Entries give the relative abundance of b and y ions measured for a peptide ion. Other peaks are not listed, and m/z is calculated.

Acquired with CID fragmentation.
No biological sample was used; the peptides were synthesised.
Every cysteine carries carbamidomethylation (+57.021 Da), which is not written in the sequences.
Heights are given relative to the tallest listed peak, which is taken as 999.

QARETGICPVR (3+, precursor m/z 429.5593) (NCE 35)
<peak mz="175.119" i="70"/> [y1+]
<peak mz="186.124" i="51"/> [y3++]
<peak mz="200.103" i="8"/> [b2+]
<peak mz="243.127" i="39"/> [b4++]
<peak mz="266.139" i="367"/> [y4++]
<peak mz="274.187" i="54"/> [y2+]
<peak mz="293.651" i="29"/> [b5++]
<peak mz="322.681" i="171"/> [y5++]
<peak mz="351.192" i="69"/> [y6++]
<peak mz="356.204" i="355"/> [b3+]
<peak mz="371.240" i="999"/> [y3+]
<peak mz="378.704" i="400"/> [b7++]
<peak mz="401.716" i="72"/> [y7++]
<peak mz="458.719" i="325"/> [b8++]
<peak mz="466.237" i="17"/> [y8++]
<peak mz="485.247" i="21"/> [b4+]
<peak mz="507.245" i="29"/> [b9++]
<peak mz="531.271" i="994"/> [y4+]
<peak mz="544.287" i="82"/> [y9++]
<peak mz="556.779" i="59"/> [b10++]
<peak mz="579.806" i="92"/> [y10++]
<peak mz="586.294" i="142"/> [b5+]
<peak mz="643.316" i="173"/> [b6+]
<peak mz="644.355" i="67"/> [y5+]
<peak mz="701.376" i="26"/> [y6+]
<peak mz="756.400" i="121"/> [b7+]
<peak mz="916.431" i="12"/> [b8+]
<peak mz="1013.483" i="2"/> [b9+]

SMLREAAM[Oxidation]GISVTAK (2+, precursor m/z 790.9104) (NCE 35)
<peak mz="319.198" i="21"/> [y3+]
<peak mz="332.164" i="4"/> [b3+]
<peak mz="338.205" i="1"/> [y7++]
<peak mz="380.195" i="1"/> [b7++]
<peak mz="411.723" i="3"/> [y8++]
<peak mz="418.266" i="12"/> [y4+]
<peak mz="447.242" i="1"/> [y9++]
<peak mz="453.712" i="3"/> [b8++]
<peak mz="482.223" i="10"/> [b9++]
<peak mz="488.265" i="11"/> [b4+]
<peak mz="505.298" i="39"/> [y5+]
<peak mz="538.765" i="13"/> [b10++]
<peak mz="547.282" i="5"/> [y11++]
<peak mz="582.281" i="12"/> [b11++]
<peak mz="617.308" i="12"/> [b5+]
<peak mz="618.382" i="12"/> [y6+]
<peak mz="625.332" i="11"/> [y12++]
<peak mz="631.815" i="27"/> [b12++]
<peak mz="675.404" i="40"/> [y7+]
<peak mz="681.874" i="10"/> [y13++]
<peak mz="682.339" i="14"/> [b13++]
<peak mz="688.345" i="25"/> [b6+]
<peak mz="717.858" i="42"/> [b14++]
<peak mz="747.394" i="26"/> [y14++]
<peak mz="759.382" i="999"/> [b7+]
<peak mz="822.439" i="8"/> [y8+]
<peak mz="893.476" i="8"/> [y9+]
<peak mz="906.417" i="29"/> [b8+]
<peak mz="963.439" i="17"/> [b9+]
<peak mz="964.513" i="16"/> [y10+]
<peak mz="1076.523" i="70"/> [b10+]
<peak mz="1093.556" i="11"/> [y11+]
<peak mz="1163.555" i="16"/> [b11+]
<peak mz="1249.657" i="1"/> [y12+]
<peak mz="1262.623" i="25"/> [b12+]
<peak mz="1362.741" i="1"/> [y13+]
<peak mz="1363.671" i="14"/> [b13+]
<peak mz="1434.708" i="26"/> [b14+]

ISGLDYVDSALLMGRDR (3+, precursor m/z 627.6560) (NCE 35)
<peak mz="175.119" i="1"/> [y1+]
<peak mz="201.123" i="36"/> [b2+]
<peak mz="252.138" i="1"/> [y4++]
<peak mz="258.145" i="15"/> [b3+]
<peak mz="290.146" i="1"/> [y2+]
<peak mz="371.229" i="16"/> [b4+]
<peak mz="374.200" i="6"/> [y6++]
<peak mz="430.742" i="2"/> [y7++]
<peak mz="446.247" i="2"/> [y3+]
<peak mz="466.261" i="2"/> [y8++]
<peak mz="486.256" i="26"/> [b5+]
<peak mz="503.268" i="5"/> [y4+]
<peak mz="509.777" i="24"/> [y9++]
<peak mz="567.290" i="31"/> [y10++]
<peak mz="616.824" i="52"/> [y11++]
<peak mz="634.309" i="1"/> [y5+]
<peak mz="649.319" i="6"/> [b6+]
<peak mz="698.356" i="131"/> [y12++]
<peak mz="747.393" i="9"/> [y6+]
<peak mz="748.388" i="5"/> [b7+]
<peak mz="755.870" i="342"/> [y13++]
<peak mz="796.411" i="1"/> [b15++]
<peak mz="812.412" i="62"/> [y14++]
<peak mz="840.922" i="999"/> [y15++]
<peak mz="853.925" i="15"/> [b16++]
<peak mz="860.477" i="1"/> [y7+]
<peak mz="863.415" i="2"/> [b8+]
<peak mz="884.438" i="605"/> [y16++]
<peak mz="931.514" i="1"/> [y8+]
<peak mz="950.447" i="1"/> [b9+]
<peak mz="1018.546" i="1"/> [y9+]
<peak mz="1021.484" i="1"/> [b10+]
<peak mz="1134.568" i="1"/> [b11+]
<peak mz="1247.652" i="1"/> [b12+]
<peak mz="1378.692" i="1"/> [b13+]
<peak mz="1395.705" i="1"/> [y12+]

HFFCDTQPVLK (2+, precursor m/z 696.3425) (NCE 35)
<peak mz="260.197" i="84"/> [y2+]
<peak mz="285.135" i="349"/> [b2+]
<peak mz="343.216" i="21"/> [y6++]
<peak mz="354.134" i="9"/> [b5++]
<peak mz="359.265" i="33"/> [y3+]
<peak mz="400.729" i="5"/> [y7++]
<peak mz="404.658" i="11"/> [b6++]
<peak mz="432.203" i="63"/> [b3+]
<peak mz="456.318" i="248"/> [y4+]
<peak mz="468.687" i="14"/> [b7++]
<peak mz="480.745" i="21"/> [y8++]
<peak mz="517.213" i="72"/> [b8++]
<peak mz="554.279" i="35"/> [y9++]
<peak mz="566.748" i="35"/> [b9++]
<peak mz="584.377" i="37"/> [y5+]
<peak mz="592.234" i="80"/> [b4+]
<peak mz="623.290" i="29"/> [b10++]
<peak mz="627.813" i="84"/> [y10++]
<peak mz="685.424" i="243"/> [y6+]
<peak mz="707.261" i="158"/> [b5+]
<peak mz="800.451" i="111"/> [y7+]
<peak mz="808.308" i="50"/> [b6+]
<peak mz="936.367" i="396"/> [b7+]
<peak mz="960.482" i="335"/> [y8+]
<peak mz="1033.420" i="20"/> [b8+]
<peak mz="1107.550" i="999"/> [y9+]
<peak mz="1132.488" i="176"/> [b9+]
<peak mz="1245.572" i="156"/> [b10+]
<peak mz="1254.619" i="194"/> [y10+]